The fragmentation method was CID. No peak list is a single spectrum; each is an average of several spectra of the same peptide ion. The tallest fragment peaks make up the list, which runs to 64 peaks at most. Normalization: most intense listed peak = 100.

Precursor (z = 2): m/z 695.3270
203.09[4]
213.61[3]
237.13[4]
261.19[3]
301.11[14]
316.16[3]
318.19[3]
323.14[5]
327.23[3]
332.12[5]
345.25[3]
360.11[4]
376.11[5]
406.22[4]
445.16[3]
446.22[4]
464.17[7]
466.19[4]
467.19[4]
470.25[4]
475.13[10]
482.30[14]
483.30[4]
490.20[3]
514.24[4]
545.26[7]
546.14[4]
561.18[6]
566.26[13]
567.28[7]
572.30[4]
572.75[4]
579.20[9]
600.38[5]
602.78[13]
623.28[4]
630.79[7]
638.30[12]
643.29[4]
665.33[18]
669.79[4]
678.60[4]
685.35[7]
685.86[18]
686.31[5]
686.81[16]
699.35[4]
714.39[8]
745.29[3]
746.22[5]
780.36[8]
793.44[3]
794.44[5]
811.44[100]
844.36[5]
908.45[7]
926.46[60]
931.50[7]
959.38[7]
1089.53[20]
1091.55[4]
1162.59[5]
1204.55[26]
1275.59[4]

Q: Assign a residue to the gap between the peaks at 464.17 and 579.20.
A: The gap equals 115.03 and corresponds to aspartate (D), which has a residue mass of 115.03.

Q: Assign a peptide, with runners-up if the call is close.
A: NADYDPMTHVVK - 99%

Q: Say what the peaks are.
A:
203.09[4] ?
213.61[3] ?
237.13[4] HV internal
261.19[3] ?
301.11[14] b3
316.16[3] ?
318.19[3] ?
323.14[5] ?
327.23[3] y3-H2O
332.12[5] ?
345.25[3] y3
360.11[4] ?
376.11[5] ?
406.22[4] y7++
445.16[3] DPMT internal
446.22[4] ?
464.17[7] b4
466.19[4] ?
467.19[4] PMTH internal
470.25[4] ?
475.13[10] ?
482.30[14] y4
483.30[4] y4 isotope
490.20[3] ?
514.24[4] ?
545.26[7] y9++
546.14[4] ?
561.18[6] b5-H2O
566.26[13] PMTHV internal
567.28[7] PMTHV internal isotope
572.30[4] ?
572.75[4] ?
579.20[9] b5
600.38[5] ?
602.78[13] y10++
623.28[4] ?
630.79[7] ?
638.30[12] y11++
643.29[4] ?
665.33[18] PMTHVV internal
669.79[4] ?
678.60[4] ?
685.35[7] ?
685.86[18] ?
686.31[5] p-H2O++
686.81[16] p-NH3++
699.35[4] ?
714.39[8] y6
745.29[3] ?
746.22[5] ?
780.36[8] ?
793.44[3] y7-H2O
794.44[5] ?
811.44[100] y7
844.36[5] ?
908.45[7] y8-H2O
926.46[60] y8
931.50[7] ?
959.38[7] ?
1089.53[20] y9
1091.55[4] ?
1162.59[5] ?
1204.55[26] y10
1275.59[4] y11

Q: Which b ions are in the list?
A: b3, b4 and b5.